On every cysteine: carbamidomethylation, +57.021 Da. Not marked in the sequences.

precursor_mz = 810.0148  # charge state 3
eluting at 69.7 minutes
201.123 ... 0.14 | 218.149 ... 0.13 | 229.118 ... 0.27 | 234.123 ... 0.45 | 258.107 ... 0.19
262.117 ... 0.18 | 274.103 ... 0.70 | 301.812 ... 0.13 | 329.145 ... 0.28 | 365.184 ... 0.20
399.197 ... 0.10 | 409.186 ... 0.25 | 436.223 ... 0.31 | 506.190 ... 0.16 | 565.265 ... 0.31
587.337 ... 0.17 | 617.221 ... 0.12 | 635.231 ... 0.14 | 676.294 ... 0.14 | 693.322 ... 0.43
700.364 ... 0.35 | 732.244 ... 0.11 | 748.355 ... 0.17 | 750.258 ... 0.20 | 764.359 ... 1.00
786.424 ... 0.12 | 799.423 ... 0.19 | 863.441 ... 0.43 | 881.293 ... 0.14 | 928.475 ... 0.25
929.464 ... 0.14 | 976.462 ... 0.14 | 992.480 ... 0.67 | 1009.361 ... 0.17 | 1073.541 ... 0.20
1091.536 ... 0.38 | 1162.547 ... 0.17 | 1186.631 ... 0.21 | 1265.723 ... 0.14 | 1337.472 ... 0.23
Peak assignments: 218.149 y2 +AK, 365.184 y3 +M(ox), 436.223 y4 +A, 565.265 y5 +E, 693.322 y6 +Q, 764.359 y7 +A, 992.480 y9 +EV, 1091.536 y10 +V, 274.103 b3 +SAD, 506.190 b5 +MT, 635.231 b6 +E, 750.258 b7 +D, 881.293 b8 +M, 1009.361 b9 +Q, 201.123 y2-NH3, 676.294 y6-NH3, 700.364 y7-CH4SO, 928.475 y9-CH4SO, 617.221 b6-H2O, 732.244 b7-H2O, 229.118 int VE, 258.107 int QE, 329.145 int QEA
Proposed sequence: SADMTEDMQQEAVEVAQEAM(ox)AK (confidence 99%)
Modified residues: oxidation on M20; Molecular formula: C96H158N26O41S3; Calculated monoisotopic mass: 2427.0240 Da; Explained intensity: 66%; Cleavages seen: 14 of 21; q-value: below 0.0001; Protein match: Dynein light chain (SMACR_05752, A0A8S8ZJP2); Location: 23-44; Protein's organism: Sordaria macrospora; Observed mass: 2427.023 Da; Order taken from the database: S1-D3, M4-T5, Q10-A12, E14-V15, A21-K22

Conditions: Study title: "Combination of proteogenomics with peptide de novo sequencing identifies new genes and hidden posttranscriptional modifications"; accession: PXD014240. In terms of species, the sample is from Sordaria macrospora. Proteins were digested with trypsin.